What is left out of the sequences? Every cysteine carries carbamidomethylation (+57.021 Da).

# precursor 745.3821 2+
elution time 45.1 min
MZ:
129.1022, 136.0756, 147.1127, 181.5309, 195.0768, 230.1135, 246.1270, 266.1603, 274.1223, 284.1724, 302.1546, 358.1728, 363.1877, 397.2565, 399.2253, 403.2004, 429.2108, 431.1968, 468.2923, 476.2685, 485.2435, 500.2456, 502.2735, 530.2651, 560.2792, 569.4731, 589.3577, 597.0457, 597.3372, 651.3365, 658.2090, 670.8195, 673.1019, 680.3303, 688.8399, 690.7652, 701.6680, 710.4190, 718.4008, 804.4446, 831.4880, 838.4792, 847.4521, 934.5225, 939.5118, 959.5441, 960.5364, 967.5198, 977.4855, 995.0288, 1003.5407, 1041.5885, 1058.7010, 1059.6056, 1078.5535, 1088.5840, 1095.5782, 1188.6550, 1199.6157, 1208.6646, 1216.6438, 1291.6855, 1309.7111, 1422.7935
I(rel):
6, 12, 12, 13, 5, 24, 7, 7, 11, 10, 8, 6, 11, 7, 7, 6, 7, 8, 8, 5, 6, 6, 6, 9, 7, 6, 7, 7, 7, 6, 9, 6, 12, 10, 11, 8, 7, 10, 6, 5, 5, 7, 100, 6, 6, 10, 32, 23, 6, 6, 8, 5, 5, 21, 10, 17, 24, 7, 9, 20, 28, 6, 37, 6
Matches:
* LCQEQLELLSEK: 0.99
Mods: only the fixed ones
Precursor mass error: +0.2 ppm
Explained intensity: 21%
Backbone bonds with an ion: 10 of 11
From protein: Caspase activity and apoptosis inhibitor 1 (CAAP1, Q9H8G2)
Location: 178-189
Precursor neutral mass: 1488.750 Da
Residues whose order the peaks leave open: S10-E11
Matched peaks: y1 147.1127, y3 363.1877, y4 476.2685, y5 589.3577, y6 718.4008, y7 831.4880, y8 959.5441, y9 1088.5840, y10 1216.6438, y11++ 688.8399, b2 274.1223, y1-H2O 129.1022, y10-NH3 1199.6157, y11-NH3++ 680.3303, a2 246.1270
Likely co-fragmented peptide: MGLEVIPVTSTTNK, 2+, precursor 745.40. Ions: b3 302.1546, b4 431.1968, b5 530.2651, y8 847.4521, y9 960.5364, y10 1059.6056, y11 1188.6550

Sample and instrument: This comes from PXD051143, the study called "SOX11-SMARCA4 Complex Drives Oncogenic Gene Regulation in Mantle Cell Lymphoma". In terms of species, the sample is from Homo sapiens. The sample: strain: JVM2; material: nuclear protein extract; genotype: BioID2 only (control); treatment: doxycycline 0.1 ug/mL and biotin 50 uM; time: 24 h; extract: streptavidin pull-down of biotinylated proteins. The digesting enzyme was trypsin. The peptide ions were fragmented by HCD; the mass spectrometer was Orbitrap Fusion Lumos.